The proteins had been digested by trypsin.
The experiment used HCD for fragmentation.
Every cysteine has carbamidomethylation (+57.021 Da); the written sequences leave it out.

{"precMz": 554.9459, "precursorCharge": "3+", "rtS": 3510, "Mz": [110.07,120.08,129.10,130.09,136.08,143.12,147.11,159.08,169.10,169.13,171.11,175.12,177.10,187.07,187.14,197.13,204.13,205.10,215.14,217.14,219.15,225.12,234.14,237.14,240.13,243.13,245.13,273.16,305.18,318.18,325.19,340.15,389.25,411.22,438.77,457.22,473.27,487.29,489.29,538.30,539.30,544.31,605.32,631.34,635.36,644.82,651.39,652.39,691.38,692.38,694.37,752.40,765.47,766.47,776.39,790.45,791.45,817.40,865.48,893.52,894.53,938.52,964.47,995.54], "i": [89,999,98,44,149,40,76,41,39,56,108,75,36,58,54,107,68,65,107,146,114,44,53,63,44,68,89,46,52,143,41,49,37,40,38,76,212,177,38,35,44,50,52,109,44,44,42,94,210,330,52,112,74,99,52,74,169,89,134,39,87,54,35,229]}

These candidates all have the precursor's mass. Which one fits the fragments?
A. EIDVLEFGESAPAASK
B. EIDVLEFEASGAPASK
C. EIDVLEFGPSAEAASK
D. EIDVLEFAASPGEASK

A, peptide EIDVLEFGESAPAASK.

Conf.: almost certain, 99%
Peak identities:
120.08,immonium F
129.10,y1-18
130.09,y1-17
147.11,y1
215.14,a2
225.12,b2-18
234.14,y2
237.14,y5^2+
240.13,int. APA
243.13,b2
305.18,y3
340.15,b3-18
457.22,b4
473.27,y5
544.31,y6
631.34,y7
644.82,y13-17^2+
817.40,y9
964.47,y10